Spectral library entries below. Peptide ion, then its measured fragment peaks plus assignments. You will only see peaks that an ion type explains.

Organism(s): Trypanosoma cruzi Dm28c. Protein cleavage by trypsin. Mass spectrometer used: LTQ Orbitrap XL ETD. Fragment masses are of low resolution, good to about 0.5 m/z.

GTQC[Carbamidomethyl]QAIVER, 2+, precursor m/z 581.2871
304.1 36 y2
403.2 100 y3
447.2 33 b4
502.4 65 y8^2
516.4 49 y4
587.3 36 y5
715.4 31 y6
741.3 24 b7-H2O
759.5 22 b7
875.5 45 y7
Confidence: almost certain

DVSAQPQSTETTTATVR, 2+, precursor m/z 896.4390
355.2 3 b4-H2O
375.2 3 y3
446.3 5 y4
483.3 3 b5-H2O
501.3 10 b5
547.5 6 y5
646.5 20 y12^2
648.3 5 y6
701.6 12 y13-H2O^2
710.3 5 y13^2
749.5 8 y7
789.4 8 y15^2
979.4 5 y9
1066.6 8 y10
1273.7 3 y12-H2O
1274.5 3 y12-H2O M+1
1291.6 100 y12
1292.7 31 y12 M+1
1419.9 3 y13
1599.8 2 b16-H2O
Confidence: almost certain

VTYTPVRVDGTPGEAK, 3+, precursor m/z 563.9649
459.0 5 b8^2
465.4 3 b4
501.4 2 y5
507.5 56 b9-H2O^2
613.5 34 y12^2
664.2 19 y13^2
736.7 13 b14^2 or y14-H2O^2
745.7 100 y14^2
796.2 10 y15^2
916.5 17 b8
917.6 7 b8 M+1
Confidence: almost certain

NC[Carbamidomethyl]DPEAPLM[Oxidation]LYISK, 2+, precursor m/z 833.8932
275.1 19 b2
390.2 23 b3
616.3 11 b5
623.4 10 y5
630.6 14 y11-H2O^2
639.8 48 y11^2
670.3 9 b6-NH3
687.4 35 b6
688.4 15 b6 M+1
697.2 20 y12^2
770.5 10 y6
777.0 12 y13^2
980.6 100 y8
981.7 53 y8 M+1
1051.6 26 y9
1052.7 20 y9 M+1
1277.7 99 y11
1278.7 72 y11 M+1
1392.8 25 y12
1393.8 24 y12 M+1
Confidence: almost certain